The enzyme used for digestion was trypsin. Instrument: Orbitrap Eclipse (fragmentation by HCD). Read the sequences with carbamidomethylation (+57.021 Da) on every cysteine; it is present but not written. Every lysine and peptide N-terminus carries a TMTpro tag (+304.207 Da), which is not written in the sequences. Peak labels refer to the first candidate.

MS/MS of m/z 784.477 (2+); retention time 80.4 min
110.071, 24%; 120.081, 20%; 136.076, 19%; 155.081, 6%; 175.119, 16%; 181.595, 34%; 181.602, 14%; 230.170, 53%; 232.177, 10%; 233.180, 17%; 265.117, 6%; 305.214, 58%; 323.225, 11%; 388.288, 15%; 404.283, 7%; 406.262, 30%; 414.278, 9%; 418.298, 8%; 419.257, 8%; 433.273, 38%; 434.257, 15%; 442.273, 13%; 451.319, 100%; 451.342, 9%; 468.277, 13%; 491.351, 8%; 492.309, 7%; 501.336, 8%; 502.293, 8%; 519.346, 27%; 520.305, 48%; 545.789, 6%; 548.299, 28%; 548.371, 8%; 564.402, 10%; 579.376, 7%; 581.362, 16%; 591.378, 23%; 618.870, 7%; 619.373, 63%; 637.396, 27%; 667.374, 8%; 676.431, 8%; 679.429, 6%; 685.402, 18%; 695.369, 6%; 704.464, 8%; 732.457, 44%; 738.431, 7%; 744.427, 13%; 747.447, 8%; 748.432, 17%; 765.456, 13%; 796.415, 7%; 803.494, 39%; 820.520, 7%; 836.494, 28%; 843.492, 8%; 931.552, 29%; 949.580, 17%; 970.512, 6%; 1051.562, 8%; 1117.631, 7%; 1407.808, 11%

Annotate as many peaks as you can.
mz,ion
451.319,y1 +K
637.396,y2 +W
765.456,y3 +Q
836.494,y4 +A
949.580,y5 +I
433.273,b1 +Q
520.305,b2 +S
619.373,b3 +V
732.457,b4 +I
803.494,b5 +A
931.552,b6 +Q
1117.631,b7 +W
747.447,y3-H2O
748.432,y3-NH3
502.293,b2-H2O
492.309,a2
591.378,a3
704.464,a4
305.214,tag ion

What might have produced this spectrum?
QSVIAQWK [99%]

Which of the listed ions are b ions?
b1, b2, b3, b4, b5, b6 and b7.

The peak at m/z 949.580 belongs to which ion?
At m/z 949.580 the ion is y5, which denotes the last 5 residues (IAQWK), charge 1+.

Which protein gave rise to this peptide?
Fatty-acid amide hydrolase 1 (Faah, O08914), residues 456 to 463.

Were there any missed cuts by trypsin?
None present.